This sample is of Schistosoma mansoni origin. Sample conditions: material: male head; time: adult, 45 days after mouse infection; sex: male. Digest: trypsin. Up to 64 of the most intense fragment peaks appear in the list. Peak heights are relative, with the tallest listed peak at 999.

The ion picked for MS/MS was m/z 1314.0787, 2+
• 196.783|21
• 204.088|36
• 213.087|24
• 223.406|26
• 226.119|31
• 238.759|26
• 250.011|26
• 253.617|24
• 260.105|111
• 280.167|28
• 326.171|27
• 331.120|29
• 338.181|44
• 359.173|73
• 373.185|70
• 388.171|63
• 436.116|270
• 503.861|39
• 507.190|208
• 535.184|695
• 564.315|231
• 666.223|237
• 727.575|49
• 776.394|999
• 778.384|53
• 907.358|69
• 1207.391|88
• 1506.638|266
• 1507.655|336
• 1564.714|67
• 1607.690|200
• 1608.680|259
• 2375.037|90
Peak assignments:
213.087,internal DP
260.105,internal MQ
359.173,internal VMQ
436.116,b3
507.190,a4
535.184,b4
564.315,y4
666.223,b5
776.394,y6
907.358,b7
1506.638,y13
1607.690,b14
1608.680,b14 M+1
Peptide: C[Pyro-carbamidomethyl]EYVMQLITPAAC[Carbamidomethyl]SEDPDELFR
Match probability: 0.40
Lower-ranked matches: none